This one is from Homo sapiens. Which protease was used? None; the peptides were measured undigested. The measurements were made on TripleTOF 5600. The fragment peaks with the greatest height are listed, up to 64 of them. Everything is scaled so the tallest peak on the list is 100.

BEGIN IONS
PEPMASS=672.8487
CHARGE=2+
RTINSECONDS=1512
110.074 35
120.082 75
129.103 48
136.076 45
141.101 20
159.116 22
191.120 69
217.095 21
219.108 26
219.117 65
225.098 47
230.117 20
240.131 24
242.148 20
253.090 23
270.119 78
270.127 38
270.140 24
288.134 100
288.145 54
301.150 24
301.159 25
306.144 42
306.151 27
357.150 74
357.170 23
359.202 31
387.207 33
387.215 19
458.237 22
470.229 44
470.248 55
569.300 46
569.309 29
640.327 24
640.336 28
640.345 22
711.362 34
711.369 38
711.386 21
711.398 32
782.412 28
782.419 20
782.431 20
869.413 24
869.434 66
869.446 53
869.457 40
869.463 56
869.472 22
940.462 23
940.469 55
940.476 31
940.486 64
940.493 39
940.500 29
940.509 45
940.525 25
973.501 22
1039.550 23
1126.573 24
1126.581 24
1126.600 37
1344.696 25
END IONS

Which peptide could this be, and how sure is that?
1. AFSVASAAAVLSHN (confidence 99%)

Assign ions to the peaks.
110.07 -> imm. H, 120.08 -> imm. F, 191.12 -> a2, 219.12 -> b2, 242.15 -> AAV internal, 253.09 -> y2-NH3, 270.12 -> y2, 288.13 -> b3-H2O, 301.15 -> ASAA internal, 306.14 -> b3, 357.15 -> y3, 387.21 -> b4-H2O, 458.24 -> b5-H2O, 470.23 -> y4, 569.30 -> y5, 640.35 -> y6, 711.39 -> y7, 782.42 -> y8, 869.45 -> y9, 940.49 -> y10, 1039.55 -> y11, 1126.58 -> y12, 1344.70 -> p

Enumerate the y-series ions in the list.
y2, y3, y4, y5, y6, y7, y8, y9, y10, y11 and y12.

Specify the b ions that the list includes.
b2 and b3.

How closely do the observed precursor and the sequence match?
The calculated m/z equals 672.8490; accordingly, the error equals -0.4 ppm.